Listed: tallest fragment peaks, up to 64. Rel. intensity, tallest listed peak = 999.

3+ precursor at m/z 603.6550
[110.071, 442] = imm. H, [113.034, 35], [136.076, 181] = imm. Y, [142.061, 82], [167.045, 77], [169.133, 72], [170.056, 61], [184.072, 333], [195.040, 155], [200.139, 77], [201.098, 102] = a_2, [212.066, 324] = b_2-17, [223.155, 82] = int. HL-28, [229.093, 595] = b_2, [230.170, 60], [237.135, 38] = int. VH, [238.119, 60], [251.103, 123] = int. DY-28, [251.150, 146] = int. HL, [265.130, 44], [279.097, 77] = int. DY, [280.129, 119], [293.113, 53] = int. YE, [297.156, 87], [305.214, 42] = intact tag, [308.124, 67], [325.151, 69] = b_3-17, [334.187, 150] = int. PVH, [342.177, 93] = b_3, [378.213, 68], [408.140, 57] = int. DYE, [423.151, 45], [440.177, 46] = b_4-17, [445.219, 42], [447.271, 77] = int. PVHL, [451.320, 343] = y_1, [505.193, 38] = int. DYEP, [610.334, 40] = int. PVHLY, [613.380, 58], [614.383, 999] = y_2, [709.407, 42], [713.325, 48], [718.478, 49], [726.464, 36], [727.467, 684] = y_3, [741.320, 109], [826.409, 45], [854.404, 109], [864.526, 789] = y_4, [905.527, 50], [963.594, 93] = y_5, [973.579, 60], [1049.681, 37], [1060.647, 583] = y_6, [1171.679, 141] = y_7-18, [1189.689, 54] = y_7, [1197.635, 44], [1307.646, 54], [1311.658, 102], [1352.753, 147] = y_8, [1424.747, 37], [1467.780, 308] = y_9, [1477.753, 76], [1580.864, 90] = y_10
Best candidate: NNIDYEPVHLYK[TMTpro], probability 99%
Mods: a TMTpro tag on K12; Cleavages seen: 10 of 11; Source protein: 5'-nucleotidase domain containing 3 (Nt5dc3, D3ZAI6); Protein positions: 235-246; Organism: Rattus norvegicus; Observed mass: 1807.943 Da; Stretches of unproven order: none

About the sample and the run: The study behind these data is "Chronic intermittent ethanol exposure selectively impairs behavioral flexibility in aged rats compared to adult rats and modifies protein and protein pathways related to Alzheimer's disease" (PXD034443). The sample derives from Rattus norvegicus. Sample conditions: material: hippocampus; time: young adult (8 weeks old at start); tmt mix: ethanol gavage and water gavage rats; fraction: 15. Proteins were digested with trypsin. Instrument used: Q Exactive HF.